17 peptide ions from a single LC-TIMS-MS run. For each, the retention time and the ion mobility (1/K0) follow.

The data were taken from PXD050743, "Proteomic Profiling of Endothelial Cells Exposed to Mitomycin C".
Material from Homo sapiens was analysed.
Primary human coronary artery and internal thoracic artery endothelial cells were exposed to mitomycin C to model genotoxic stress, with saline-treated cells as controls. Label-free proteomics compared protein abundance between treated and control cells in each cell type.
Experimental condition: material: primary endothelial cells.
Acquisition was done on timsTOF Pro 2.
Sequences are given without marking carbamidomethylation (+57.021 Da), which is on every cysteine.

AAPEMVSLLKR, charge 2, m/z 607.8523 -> 1/K0 0.934, RT 29.6 min
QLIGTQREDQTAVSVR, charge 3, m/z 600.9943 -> 1/K0 0.869, RT 17.6 min
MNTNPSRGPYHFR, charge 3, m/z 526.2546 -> 1/K0 0.818, RT 11.8 min
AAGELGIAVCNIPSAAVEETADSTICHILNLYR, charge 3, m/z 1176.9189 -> 1/K0 1.142, RT 63.0 min
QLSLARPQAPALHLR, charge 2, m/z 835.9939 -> 1/K0 1.119, RT 29.8 min
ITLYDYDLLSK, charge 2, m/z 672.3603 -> 1/K0 0.954, RT 47.2 min
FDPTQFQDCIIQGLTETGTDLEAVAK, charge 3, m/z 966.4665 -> 1/K0 1.153, RT 62.8 min
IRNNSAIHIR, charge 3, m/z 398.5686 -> 1/K0 0.744, RT 8.7 min
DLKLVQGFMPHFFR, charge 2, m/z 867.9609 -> 1/K0 1.138, RT 56.1 min
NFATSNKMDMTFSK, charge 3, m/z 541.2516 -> 1/K0 0.819, RT 23.7 min
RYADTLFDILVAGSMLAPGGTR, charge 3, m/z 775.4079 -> 1/K0 1.035, RT 62.4 min
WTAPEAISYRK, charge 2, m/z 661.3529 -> 1/K0 0.959, RT 21.0 min
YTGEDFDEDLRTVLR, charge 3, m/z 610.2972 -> 1/K0 0.854, RT 44.1 min
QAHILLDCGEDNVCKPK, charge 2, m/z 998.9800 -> 1/K0 1.223, RT 17.8 min
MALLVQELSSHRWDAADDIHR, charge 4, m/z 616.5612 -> 1/K0 0.849, RT 44.0 min
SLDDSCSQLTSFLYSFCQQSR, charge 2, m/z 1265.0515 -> 1/K0 1.270, RT 59.3 min
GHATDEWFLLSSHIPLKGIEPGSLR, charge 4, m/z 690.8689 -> 1/K0 0.926, RT 54.2 min